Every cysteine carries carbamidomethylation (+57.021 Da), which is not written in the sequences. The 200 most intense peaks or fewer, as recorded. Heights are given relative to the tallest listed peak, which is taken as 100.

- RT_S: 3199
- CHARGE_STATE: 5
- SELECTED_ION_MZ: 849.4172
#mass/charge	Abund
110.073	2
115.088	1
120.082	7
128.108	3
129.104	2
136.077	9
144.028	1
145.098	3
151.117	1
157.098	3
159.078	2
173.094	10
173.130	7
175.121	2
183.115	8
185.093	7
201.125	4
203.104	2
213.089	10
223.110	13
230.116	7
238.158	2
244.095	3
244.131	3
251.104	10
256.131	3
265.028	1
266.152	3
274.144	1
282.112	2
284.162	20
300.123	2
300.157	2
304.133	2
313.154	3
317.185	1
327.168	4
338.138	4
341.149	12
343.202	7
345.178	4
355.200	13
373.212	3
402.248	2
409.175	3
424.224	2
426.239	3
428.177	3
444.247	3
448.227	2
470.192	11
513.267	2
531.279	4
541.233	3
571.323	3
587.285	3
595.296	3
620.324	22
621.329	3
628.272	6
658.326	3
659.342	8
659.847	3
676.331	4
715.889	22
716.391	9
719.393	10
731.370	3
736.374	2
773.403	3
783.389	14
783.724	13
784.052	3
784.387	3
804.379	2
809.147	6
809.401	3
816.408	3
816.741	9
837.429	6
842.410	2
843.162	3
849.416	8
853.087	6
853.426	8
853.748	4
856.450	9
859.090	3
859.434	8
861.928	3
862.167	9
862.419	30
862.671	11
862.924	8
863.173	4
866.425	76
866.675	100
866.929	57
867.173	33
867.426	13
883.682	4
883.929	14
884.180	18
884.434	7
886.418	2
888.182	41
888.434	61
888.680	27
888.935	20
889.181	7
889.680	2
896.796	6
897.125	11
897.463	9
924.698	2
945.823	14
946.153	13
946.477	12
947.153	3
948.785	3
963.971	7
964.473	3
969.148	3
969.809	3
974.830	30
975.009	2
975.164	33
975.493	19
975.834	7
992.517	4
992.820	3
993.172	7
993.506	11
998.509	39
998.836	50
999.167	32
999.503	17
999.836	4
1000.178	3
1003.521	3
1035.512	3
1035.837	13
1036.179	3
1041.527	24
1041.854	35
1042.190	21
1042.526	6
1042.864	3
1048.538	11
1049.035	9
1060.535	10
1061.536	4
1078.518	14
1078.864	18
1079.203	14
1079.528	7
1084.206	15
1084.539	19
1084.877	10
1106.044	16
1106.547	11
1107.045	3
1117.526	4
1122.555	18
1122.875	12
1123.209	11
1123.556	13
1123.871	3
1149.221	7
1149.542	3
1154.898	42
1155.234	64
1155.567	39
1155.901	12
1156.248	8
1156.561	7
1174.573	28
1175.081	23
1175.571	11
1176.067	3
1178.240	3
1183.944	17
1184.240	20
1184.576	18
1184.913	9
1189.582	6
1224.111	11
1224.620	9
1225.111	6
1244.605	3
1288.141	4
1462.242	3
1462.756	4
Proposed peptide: VTTAASYSPDQEASFLQVHDFFQQDLKEGFHVSMLNR - near certain
PTMs: none | Formula: C189H280N50O60S | Share of listed intensity explained: 54% | Protein: Voltage-dependent calcium channel gamma-4 subunit (CACNG4, Q9UBN1) | Position in protein: 286-322 | Species: Homo sapiens | Neutral mass: 4242.050 Da | Order not fixed by the main ion series: V1-T2, T3-A4, Y7-S8, F22-Q23, S33-M34, L35-N36
Explained peaks: H immonium 110.073 | F immonium 120.082 | Y immonium 136.077 | internal-TA-CO 145.098 | internal-SP-CO 157.098 | internal-AS 159.078 | internal-TA 173.094 | a2 173.130 | y1 175.121 | b2-H2O 183.115 | internal-SP 185.093 | b2 201.125 | internal-TT 203.104 | internal-PD 213.089 | internal-SY-CO 223.110 | internal-AAS 230.116 | internal-DQ 244.095 | internal-TAA 244.131 | internal-SY 251.104 | internal-TTA-H2O 256.131 | internal-TTA 274.144 | internal-SPD-H2O 282.112 | b3-H2O 284.162 | internal-SPD 300.123 | internal-SYS 338.138 | internal-PDQ 341.149 | internal-TTAA 345.178 | b4-H2O 355.200 | b4 373.212 | y3 402.248 | internal-ASYS 409.175 | b5-H2O 426.239 | b5 444.247 | internal-PDQE 470.192 | b6-H2O 513.267 | b6 531.279 | internal-PDQEA 541.233 | y10++ 595.296 | y5 620.324 | y5 isotope 621.329 | y11++ 659.342 | y11++ isotope 659.847 | b7-H2O 676.331 | y12++ 715.889 | y12++ isotope 716.391 | y6 719.393 | y13++ 773.403 | y19+++ 783.389 | y19+++ isotope 783.724 | y19+++ 2nd isotope 784.052 | y19+++ 3rd isotope 784.387 | y20+++ 816.408 | y20+++ isotope 816.741 | y14++ 837.429 | precursor^5 849.416 | y7 856.450 | y21+++ 859.090 | y22+++ 896.796 | y22+++ isotope 897.125 | y22+++ 2nd isotope 897.463 | y23+++ 945.823 | y23+++ isotope 946.153 | y24+++ 974.830 | y16++ 975.009 | y24+++ isotope 975.164 | y24+++ 2nd isotope 975.493 | y24+++ 3rd isotope 975.834 | y25+++ 998.509 | y25+++ isotope 998.836 | y25+++ 2nd isotope 999.167 | y25+++ 3rd isotope 999.503 | y8 1003.521 | y26+++ 1041.527 | y26+++ isotope 1041.854 | y26+++ 2nd isotope 1042.190 | y26+++ 3rd isotope 1042.526 | y17++ 1048.538 | y17++ isotope 1049.035 | y9 1060.535 | y9 isotope 1061.536 | y27+++ 1084.206 | y27+++ isotope 1084.539 | y27+++ 2nd isotope 1084.877 | y18++ 1106.044 | y18++ isotope 1106.547 | y18++ 2nd isotope 1107.045 | y28+++ 1122.555 | y29+++ 1154.898 | y29+++ isotope 1155.234 | y29+++ 2nd isotope 1155.567 | y29+++ 3rd isotope 1155.901 | y19++ 1174.573 | y19++ isotope 1175.081 | y10 1189.582 | y20++ 1224.111 | y20++ isotope 1224.620 | y20++ 2nd isotope 1225.111 | y21++ 1288.141

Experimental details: This sample is of Homo sapiens origin. The protease used was trypsin. Fragmentation mode: HCD.